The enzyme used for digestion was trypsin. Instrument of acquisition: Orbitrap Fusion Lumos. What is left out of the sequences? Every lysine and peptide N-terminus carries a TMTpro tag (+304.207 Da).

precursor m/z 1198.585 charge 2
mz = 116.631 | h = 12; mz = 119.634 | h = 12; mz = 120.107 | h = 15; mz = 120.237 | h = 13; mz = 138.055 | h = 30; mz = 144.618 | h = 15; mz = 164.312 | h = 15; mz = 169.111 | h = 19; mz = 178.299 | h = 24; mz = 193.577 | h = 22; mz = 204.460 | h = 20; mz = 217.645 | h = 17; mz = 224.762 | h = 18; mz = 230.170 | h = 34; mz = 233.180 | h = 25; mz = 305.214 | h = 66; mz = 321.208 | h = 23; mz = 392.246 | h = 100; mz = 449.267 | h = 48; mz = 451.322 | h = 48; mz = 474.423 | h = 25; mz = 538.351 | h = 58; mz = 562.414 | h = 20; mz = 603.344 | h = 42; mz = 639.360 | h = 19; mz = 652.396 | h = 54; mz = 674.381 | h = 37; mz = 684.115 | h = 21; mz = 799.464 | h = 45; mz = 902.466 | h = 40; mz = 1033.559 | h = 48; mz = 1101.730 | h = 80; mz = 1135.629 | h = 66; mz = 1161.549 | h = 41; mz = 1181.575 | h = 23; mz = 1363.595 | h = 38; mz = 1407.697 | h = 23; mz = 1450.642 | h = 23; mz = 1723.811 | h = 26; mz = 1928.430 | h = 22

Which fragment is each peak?
451.322 [y1 +K] | 538.351 [y2 +S] | 652.396 [y3 +N] | 799.464 [y4 +F] | 1033.559 [y6 +SF] | 392.246 [b1 +S] | 449.267 [b2 +G] | 603.344 [b4 +PG] | 674.381 [b5 +A] | 902.466 [b9] | 1161.549 [b12 +SGD] | 1363.595 [b14 +SD] | 1450.642 [b15 +S] | 305.214 [cleaved tag]

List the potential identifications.
SGPGAGGGGSGDSDSFFNSK
Estimated probability: 99%